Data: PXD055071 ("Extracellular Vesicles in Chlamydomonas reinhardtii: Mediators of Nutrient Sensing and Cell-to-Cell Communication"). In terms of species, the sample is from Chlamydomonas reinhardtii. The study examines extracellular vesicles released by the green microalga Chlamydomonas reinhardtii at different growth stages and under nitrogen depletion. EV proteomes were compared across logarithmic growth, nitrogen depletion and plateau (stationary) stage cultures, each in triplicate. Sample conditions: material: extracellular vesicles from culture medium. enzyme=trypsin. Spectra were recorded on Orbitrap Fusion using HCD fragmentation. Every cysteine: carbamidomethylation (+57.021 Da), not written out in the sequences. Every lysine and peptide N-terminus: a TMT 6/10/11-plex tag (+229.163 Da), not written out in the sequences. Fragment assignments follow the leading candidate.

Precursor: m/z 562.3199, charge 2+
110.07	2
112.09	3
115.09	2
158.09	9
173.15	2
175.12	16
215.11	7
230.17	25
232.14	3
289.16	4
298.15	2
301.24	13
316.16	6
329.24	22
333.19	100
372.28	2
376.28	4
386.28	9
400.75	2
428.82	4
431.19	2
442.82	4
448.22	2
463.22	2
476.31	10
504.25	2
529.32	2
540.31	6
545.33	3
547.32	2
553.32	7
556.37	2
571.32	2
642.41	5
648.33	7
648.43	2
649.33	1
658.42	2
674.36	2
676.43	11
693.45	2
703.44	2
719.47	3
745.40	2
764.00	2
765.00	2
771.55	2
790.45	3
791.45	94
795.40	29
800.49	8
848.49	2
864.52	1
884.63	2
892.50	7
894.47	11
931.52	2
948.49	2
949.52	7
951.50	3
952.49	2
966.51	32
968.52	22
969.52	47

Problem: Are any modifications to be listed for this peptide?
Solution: No, there is none to report.

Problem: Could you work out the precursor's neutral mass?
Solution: By the relation M = (m/z − 1.00728) × 2, M is 1122.625 Da.

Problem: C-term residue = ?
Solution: The residue is arginine (R).

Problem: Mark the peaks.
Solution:
175.12 y1
232.14 y2
333.19 y3
448.22 y4
648.33 y6
795.40 y7
329.24 b1
476.31 b2
676.43 b4
791.45 b5
892.50 b6
949.52 b7
158.09 y1-17
215.11 y2-17
316.16 y3-17
431.19 y4-17
545.33 b3-18
658.42 b4-18
931.52 b7-18
301.24 a1
648.43 a4
553.32 precursor-18^2
112.09 immonium R-17
230.17 tag ion

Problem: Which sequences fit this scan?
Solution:
* VFSLDTGR (confident)